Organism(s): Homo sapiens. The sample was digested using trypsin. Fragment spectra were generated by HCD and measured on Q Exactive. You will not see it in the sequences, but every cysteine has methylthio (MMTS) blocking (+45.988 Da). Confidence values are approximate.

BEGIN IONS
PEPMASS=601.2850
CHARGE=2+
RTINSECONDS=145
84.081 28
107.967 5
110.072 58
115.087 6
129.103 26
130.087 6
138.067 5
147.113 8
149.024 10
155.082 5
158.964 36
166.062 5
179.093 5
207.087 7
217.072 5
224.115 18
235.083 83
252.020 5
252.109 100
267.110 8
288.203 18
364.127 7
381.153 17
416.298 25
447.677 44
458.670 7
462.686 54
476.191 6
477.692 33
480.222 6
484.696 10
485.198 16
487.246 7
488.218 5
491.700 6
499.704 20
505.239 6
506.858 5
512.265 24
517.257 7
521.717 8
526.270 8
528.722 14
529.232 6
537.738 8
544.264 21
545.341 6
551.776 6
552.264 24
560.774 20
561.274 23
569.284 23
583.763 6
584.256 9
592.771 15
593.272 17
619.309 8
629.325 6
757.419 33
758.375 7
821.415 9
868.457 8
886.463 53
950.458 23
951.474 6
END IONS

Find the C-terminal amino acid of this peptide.
It is lysine (K).

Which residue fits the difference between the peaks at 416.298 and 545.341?
That is a gap of 129.043, so it matches glutamate (E) (residue mass 129.043).

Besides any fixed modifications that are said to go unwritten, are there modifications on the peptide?
Yes (oxidation on M4).

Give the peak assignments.
147.113: y1
416.298: y3
545.341: y4
821.415: y6
950.458: y7
544.264: y8++
252.109: b2
381.153: b3
129.103: y1-H2O
130.087: y1-NH3
757.419: y6-CH4SO
886.463: y7-CH4SO
512.265: y8-CH4SO++
235.083: b2-NH3
364.127: b3-NH3
224.115: a2
569.284: prec-CH4SO++
592.771: prec-NH3++
84.081: immonium K-NH3
110.072: immonium H
593.272: prec-NH3++ M+1

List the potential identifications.
  NHEM[+15.9949]EEIRK (99%)

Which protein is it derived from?
Structural maintenance of chromosomes protein 1A (SMC1A, Q14683), residues 888 to 896.

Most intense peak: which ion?
The signal at m/z 252.109 is annotated b2: the first 2 residues (NH), charge 1+.